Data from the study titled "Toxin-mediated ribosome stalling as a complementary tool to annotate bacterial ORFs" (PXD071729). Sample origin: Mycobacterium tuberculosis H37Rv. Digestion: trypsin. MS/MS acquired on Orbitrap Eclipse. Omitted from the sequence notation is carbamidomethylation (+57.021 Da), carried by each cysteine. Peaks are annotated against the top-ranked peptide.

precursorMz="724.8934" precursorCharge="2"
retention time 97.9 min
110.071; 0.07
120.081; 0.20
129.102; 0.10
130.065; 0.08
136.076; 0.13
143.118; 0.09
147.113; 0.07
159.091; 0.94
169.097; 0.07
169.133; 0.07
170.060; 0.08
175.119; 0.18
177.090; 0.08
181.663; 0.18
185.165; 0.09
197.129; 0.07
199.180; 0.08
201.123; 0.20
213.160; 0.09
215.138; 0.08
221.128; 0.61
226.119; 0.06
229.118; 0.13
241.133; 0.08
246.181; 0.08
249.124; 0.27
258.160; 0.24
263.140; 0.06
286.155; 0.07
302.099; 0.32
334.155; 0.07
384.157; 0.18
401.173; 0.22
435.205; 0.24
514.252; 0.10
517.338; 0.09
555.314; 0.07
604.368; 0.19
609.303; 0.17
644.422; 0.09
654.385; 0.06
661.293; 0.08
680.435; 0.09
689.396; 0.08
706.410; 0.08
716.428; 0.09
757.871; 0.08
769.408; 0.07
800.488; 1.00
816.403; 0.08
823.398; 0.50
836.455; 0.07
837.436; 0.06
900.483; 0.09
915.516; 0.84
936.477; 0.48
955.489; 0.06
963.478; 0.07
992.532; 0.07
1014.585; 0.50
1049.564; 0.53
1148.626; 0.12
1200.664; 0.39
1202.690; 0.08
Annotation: 147.11 -> y1, 246.18 -> y2, 517.34 -> y5, 604.37 -> y6, 800.49 -> y8, 915.52 -> y9, 1014.59 -> y10, 1200.66 -> y11, 249.12 -> b2, 435.21 -> b3, 129.10 -> y1-H2O, 221.13 -> a2, 169.13 -> internal PV-CO, 185.17 -> internal IV-CO, 197.13 -> internal PV, 213.16 -> internal IV, 215.14 -> internal TI, 258.16 -> internal WV-CO, 286.16 -> internal WV, 334.16 -> internal FW, 555.31 -> internal PVSGTI, 120.08 -> imm F, 159.09 -> imm W
Top hit: TFWVDPVSGTIVK
Certainty: very strong, 99%
Modifications: none
Formula: C69H105N15O19
Calculated mass: 1447.7711 Da
Precursor error: +0.8 ppm
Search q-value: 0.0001
Species: Mycobacterium tuberculosis
Order not shown by the fragments: T1-F2, P6-V7, G9-I11
Probably co-isolated: DGEVLIVDEFTGR, charge 2, m/z 725.36; its peaks: 175.12 -> y1, 302.10 -> b3, 514.25 -> b5, 609.30 -> y5, 823.40 -> y7, 936.48 -> y8, 1049.56 -> y9, 1148.63 -> y10